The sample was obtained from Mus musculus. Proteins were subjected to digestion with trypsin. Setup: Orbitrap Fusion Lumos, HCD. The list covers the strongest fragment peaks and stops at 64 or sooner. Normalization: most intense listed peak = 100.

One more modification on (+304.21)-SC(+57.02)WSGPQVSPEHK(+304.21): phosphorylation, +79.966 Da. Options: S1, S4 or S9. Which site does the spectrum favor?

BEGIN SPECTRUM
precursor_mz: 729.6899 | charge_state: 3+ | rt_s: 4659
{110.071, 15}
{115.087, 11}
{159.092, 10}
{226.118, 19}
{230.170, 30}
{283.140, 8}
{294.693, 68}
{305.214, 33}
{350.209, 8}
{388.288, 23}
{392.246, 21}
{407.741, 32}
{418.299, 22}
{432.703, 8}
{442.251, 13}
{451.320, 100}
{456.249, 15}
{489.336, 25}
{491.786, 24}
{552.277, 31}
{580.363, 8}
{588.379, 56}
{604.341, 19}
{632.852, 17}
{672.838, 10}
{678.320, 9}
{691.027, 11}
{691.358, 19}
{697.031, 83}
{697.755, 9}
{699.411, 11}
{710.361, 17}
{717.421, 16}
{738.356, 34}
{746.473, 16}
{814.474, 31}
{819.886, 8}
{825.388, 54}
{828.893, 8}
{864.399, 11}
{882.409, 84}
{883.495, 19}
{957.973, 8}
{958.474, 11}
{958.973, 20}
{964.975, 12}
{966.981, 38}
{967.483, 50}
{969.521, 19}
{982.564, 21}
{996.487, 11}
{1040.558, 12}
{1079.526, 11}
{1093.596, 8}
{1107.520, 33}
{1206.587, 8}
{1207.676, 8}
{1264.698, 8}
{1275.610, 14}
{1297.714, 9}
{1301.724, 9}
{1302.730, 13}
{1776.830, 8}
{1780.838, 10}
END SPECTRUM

So it is S9: (+304.21)-SC(+57.02)WSGPQVS(+79.97)PEHK(+304.21). Ion(s) b(4) at 825.388, b(5) at 882.409 and b(7) at 1107.520: match for S9, no match for S4. On the basis of b(3) at 738.356, b(4) at 825.388 and b(5) at 882.409, the site that fits is S9, not S1.

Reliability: 99%
Marked peaks:
451.320 → y(1)
882.409 → b(5)
697.031 → precursor-H3PO4³⁺
294.693 → y(2)²⁺
588.379 → y(2)
825.388 → b(4)
738.356 → b(3)
1107.520 → b(7)
305.214 → tag ion
407.741 → y(4)²⁺
552.277 → b(2)
814.474 → y(4)
491.786 → y(6)-H3PO4²⁺
982.564 → y(6)-H3PO4
392.246 → b(1)
883.495 → y(5)-H3PO4
226.118 → internal-PQ
604.341 → y(8)-H3PO4²⁺
710.361 → a(3)
632.852 → y(9)-H3PO4²⁺
717.421 → y(3)
110.071 → imm(H)
1275.610 → b(9)-H3PO4
442.251 → y(5)-H3PO4²⁺
864.399 → b(5)-H2O
699.411 → y(3)-H2O
1079.526 → a(7)
672.838 → y(9)-H2O²⁺
159.092 → imm(W)
819.886 → b(12)-H3PO4²⁺
1264.698 → y(9)-H3PO4
1206.587 → b(8)
283.140 → internal-GPQ
1207.676 → y(8)-H3PO4
350.209 → y(3)-H2O²⁺